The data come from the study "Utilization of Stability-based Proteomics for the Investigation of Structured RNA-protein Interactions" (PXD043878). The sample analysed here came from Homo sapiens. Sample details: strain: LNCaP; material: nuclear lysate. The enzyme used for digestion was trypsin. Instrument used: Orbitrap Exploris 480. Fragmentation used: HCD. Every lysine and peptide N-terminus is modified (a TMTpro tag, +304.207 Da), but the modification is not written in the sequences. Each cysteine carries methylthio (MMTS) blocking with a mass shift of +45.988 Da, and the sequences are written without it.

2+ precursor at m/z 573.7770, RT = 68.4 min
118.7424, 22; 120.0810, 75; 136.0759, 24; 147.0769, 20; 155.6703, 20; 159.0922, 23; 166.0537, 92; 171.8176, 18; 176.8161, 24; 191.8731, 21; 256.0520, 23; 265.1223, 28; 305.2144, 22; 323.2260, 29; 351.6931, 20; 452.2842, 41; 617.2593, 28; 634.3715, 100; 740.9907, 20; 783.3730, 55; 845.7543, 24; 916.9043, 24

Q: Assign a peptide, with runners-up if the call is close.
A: LTDCVVM(ox) (confidence 0.98)

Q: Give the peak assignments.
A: 166.0537 y1, 265.1223 y2, 305.2144 intact tag, 634.3715 b3, 783.3730 b4